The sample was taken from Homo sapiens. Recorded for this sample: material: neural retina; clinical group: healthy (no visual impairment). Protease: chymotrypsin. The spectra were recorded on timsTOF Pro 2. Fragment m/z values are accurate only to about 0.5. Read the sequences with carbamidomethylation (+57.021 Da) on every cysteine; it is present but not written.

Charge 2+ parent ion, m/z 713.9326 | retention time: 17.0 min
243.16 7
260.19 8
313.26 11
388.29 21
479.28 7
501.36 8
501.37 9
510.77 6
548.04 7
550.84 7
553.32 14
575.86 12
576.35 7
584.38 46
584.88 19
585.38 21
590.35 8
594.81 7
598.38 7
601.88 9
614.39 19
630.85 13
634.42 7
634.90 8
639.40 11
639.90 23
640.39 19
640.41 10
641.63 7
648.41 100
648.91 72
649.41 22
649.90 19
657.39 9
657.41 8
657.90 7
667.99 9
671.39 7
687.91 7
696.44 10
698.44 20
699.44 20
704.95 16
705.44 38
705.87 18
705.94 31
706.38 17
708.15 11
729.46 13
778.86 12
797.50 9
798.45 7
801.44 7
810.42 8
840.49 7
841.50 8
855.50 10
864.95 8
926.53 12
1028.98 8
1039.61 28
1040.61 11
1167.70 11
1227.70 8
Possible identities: {"KALQEKVEIKQL": 0.99}
Molecular formula: C64H115N17O19 | Mass error: -3.4 ppm | Backbone bonds with an ion: 8 of 11 | From protein: X-ray repair cross-complementing protein 5 (XRCC5, P13010) | Protein positions: 660-671 | Taxon: Homo sapiens | Precursor neutral mass: 1425.851 Da
Matched peaks: 648.41 (b11^2); 584.38 (b10^2); 1039.61 (b9); 388.29 (y3); 698.44 (b6); 614.39 (y10^2); 704.95 (precursor-H2O^2); 553.32 (b5-NH3); 729.46 (y6); 926.53 (b8); 313.26 (b3); 1167.70 (b10); 1040.61 (b9 iso1); 797.50 (b7); 501.37 (y4); 1227.70 (y10); 260.19 (y2); 243.16 (y2-NH3); 840.49 (y7-NH3)